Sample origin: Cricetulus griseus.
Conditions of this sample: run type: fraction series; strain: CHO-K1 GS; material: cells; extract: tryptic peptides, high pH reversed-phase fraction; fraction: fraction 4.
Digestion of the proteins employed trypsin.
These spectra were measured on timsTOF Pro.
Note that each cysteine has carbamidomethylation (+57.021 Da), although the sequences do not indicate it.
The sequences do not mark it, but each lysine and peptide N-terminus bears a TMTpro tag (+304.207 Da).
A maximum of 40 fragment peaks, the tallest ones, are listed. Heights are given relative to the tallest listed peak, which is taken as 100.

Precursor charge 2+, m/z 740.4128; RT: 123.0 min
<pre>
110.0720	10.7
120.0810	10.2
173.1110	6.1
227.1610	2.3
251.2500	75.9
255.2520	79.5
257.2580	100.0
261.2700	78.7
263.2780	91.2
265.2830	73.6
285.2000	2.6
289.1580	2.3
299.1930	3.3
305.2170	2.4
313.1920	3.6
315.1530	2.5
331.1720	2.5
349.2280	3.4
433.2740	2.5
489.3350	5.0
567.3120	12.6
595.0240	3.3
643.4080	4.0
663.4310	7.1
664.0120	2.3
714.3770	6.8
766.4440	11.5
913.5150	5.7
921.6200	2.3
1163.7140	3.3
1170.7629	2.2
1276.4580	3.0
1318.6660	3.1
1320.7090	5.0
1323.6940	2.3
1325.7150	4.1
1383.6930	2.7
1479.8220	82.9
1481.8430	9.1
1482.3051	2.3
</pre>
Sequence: FDFPSMK
Chance of being right: 0.90
Alternative assignments: none in contention
Mods: only the fixed ones
Formula: C57[13C]14H108N10[15N]4O17S
Theoretical neutral mass: 1478.8089 Da
Share of listed intensity explained: 18%
Bonds covered: 2 of 6
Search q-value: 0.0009
Stretches of unproven order: F1-D2, P4-K7
Peaks accounted for:
<pre>
110.0720	10.7 (?)
120.0810	10.2 (imm(F))
173.1110	6.1 (?)
227.1610	2.3 (?)
251.2500	75.9 (?)
255.2520	79.5 (?)
257.2580	100.0 (?)
261.2700	78.7 (?)
263.2780	91.2 (?)
265.2830	73.6 (?)
285.2000	2.6 (?)
289.1580	2.3 (?)
299.1930	3.3 (?)
305.2170	2.4 (tag ion)
313.1920	3.6 (?)
315.1530	2.5 (?)
331.1720	2.5 (?)
349.2280	3.4 (?)
433.2740	2.5 (?)
489.3350	5.0 (?)
567.3120	12.6 (b2)
595.0240	3.3 (?)
643.4080	4.0 (?)
663.4310	7.1 (?)
664.0120	2.3 (?)
714.3770	6.8 (b3)
766.4440	11.5 (y4)
913.5150	5.7 (y5)
921.6200	2.3 (?)
1163.7140	3.3 (?)
1170.7629	2.2 (?)
1276.4580	3.0 (?)
1318.6660	3.1 (?)
1320.7090	5.0 (?)
1323.6940	2.3 (?)
1325.7150	4.1 (?)
1383.6930	2.7 (?)
1479.8220	82.9 (prec)
1481.8430	9.1 (?)
1482.3051	2.3 (?)
</pre>